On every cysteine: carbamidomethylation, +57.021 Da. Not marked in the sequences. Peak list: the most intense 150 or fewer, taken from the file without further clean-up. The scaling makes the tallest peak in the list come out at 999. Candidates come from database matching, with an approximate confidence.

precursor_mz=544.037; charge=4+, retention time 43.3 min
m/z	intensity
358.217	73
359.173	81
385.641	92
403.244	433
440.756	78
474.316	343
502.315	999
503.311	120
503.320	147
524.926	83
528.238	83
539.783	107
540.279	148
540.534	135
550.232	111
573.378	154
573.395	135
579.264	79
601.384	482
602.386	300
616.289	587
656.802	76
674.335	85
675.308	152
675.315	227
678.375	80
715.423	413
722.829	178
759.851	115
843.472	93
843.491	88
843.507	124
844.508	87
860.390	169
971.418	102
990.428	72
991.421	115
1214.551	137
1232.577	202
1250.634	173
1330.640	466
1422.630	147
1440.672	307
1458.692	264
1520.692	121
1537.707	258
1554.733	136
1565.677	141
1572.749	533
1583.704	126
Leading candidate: RVFVVNQVNKEGQFDEHK (almost certain, 99%)
Modifications: none
Elemental formula: C96H149N29O29
Intensity explained: 64%
Bonds covered: 9 of 17
From protein: Uncharacterized protein (A0A6M4B9T0)
Residues: 695-712
Observed mass: 2172.119 Da
Marked peaks: 528.24 is y4; 675.31 is y5; 860.39 is y7; 616.29 is y10(2+); 1330.64 is y11; 1458.69 is y12; 1572.75 is y13; 524.93 is y13(3+); 403.24 is b3; 502.32 is b4; 601.38 is b5; 715.42 is b6; 358.22 is b6(2+); 843.49 is b7; 971.42 is y8-H2O; 1214.55 is y10-NH3; 1440.67 is y12-H2O; 1554.73 is y13-H2O; 474.32 is a4; 539.78 is precursor-NH3(4+); 503.32 is b4 isotope; 602.39 is b5 isotope

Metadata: Enzyme: trypsin. The experiment used timsTOF HT as its mass spectrometer.